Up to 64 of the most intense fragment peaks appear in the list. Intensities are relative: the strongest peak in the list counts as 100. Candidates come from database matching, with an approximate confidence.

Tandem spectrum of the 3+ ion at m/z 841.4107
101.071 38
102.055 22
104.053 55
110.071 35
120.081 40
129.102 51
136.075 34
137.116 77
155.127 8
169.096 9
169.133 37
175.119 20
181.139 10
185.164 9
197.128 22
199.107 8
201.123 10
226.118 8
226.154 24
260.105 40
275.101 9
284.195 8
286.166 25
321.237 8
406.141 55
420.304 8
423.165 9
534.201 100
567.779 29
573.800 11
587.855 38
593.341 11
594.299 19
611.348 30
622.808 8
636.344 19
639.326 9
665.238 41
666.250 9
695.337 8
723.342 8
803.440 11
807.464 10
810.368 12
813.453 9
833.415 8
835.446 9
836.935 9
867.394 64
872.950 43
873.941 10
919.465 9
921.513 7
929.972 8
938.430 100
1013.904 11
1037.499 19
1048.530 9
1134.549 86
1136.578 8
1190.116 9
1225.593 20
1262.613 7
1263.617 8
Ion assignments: 175.12 y1 +R | 594.30 y5 | 723.34 y6 +E | 810.37 y7 +S | 867.39 y8 +G | 938.43 y9 +A | 1037.50 y10 +V | 1134.55 y11 +P | 567.78 y11++ | 1262.61 y12 +Q | 872.95 y16++ | 275.10 b2 +(-17.03)-QY | 406.14 b3 +M | 534.20 b4 +Q | 665.24 b5 +M | 622.81 y12-H2O++ | 169.13 internal-PV-CO | 197.13 internal-PV | 226.12 internal-QP | 226.15 internal-PK | 260.11 internal-MQ | 423.17 internal-YMQ | 611.35 internal-PKEKQ | 101.07 Imm-Q | 102.06 Imm-E | 104.05 Imm-M | 136.08 Imm-Y | 1263.62 y12 13C
Hits:
1. (-17.03)-QYMQMLPKEKQPVAGSEGAQYR	99%
Monoisotopic mass: 2521.2094 Da | Precursor mass error: +0.4 ppm | Explained intensity: 63% | Protein: Testin (TES, Q9UGI8) | Location: 125-146 | Species: Homo sapiens

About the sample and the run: The origin of the sample is Homo sapiens. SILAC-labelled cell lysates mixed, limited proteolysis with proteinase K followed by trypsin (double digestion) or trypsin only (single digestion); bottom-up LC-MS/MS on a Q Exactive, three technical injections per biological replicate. Sample conditions: material: cell lysate; method: SILAC, Q Exactive; silac pair: MCF-10A vs MCF-7. Proteins were proteolysed with trypsin. Fragmentation: HCD.